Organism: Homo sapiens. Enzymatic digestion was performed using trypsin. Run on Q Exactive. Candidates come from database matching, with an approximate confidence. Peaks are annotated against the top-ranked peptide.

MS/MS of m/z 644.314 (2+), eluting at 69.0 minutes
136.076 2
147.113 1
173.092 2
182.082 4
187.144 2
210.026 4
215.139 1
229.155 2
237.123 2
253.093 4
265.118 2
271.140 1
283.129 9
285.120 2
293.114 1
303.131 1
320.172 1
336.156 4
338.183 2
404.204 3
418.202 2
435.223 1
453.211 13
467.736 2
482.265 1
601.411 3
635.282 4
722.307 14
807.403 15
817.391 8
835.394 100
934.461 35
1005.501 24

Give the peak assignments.
182.082 (y1 +Y); 283.129 (y2 +T); 338.183 (b3 +SLH); 453.211 (b4 +D); 722.307 (b7 +PDG); 835.394 (b8 +L); 418.202 (b8(2+)); 934.461 (b9 +V); 467.736 (b9(2+)); 1005.501 (b10 +A); 265.118 (y2-H2O); 336.156 (y3-H2O); 435.223 (y4-H2O); 320.172 (b3-H2O); 817.391 (b8-H2O); 807.403 (a8); 173.092 (int AT); 253.093 (int HD); 482.265 (int PDGLV); 136.076 (imm Y)

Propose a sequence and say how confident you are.
SLHDPDGLVATY, confident, 99%